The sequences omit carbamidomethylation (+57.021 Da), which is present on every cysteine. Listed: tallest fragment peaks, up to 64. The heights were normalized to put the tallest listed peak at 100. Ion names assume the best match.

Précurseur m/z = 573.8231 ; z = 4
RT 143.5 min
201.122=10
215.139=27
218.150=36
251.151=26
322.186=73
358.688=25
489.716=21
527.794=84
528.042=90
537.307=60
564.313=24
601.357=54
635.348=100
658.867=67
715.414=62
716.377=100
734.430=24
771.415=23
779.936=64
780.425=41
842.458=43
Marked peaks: 635.348 is b6+, 528.042 is y18++++ M+1, 527.794 is y18++++, 322.186 is b3+, 658.867 is b12++, 779.936 is y13++, 715.414 is y12++, 537.307 is y9++, 601.357 is y10++, 218.150 is y2+, 251.151 is internal LH, 734.430 is b7+, 564.313 is b5+, 771.415 is y13-NH3++, 201.122 is y2-NH3+
Top hit: ALHLEAVELDKPRNEVLFAK
Match confidence: 0.90
PTMs: none
Monoisotopic mass: 2291.2638 Da
Backbone bonds with an ion: 10 of 19
Protein's organism: Pseudomonas putida
Neutral mass: 2291.263 Da
Order taken from the database: A1-L2, L4-E5, L9-D10, R13-F18, A19-K20

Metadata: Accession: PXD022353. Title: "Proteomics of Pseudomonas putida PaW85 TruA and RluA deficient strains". Material from Pseudomonas putida KT2440 was analysed. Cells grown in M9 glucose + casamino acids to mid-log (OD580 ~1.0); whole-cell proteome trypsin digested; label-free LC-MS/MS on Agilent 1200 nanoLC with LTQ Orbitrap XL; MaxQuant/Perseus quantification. Sample conditions: strain: PaW85 (KT2440 isogenic); material: whole cells; genotype: rluA deletion; medium: M9 glucose + casamino acids; time: mid-log phase. Proteins were digested with trypsin. The instrument used was LTQ Orbitrap XL.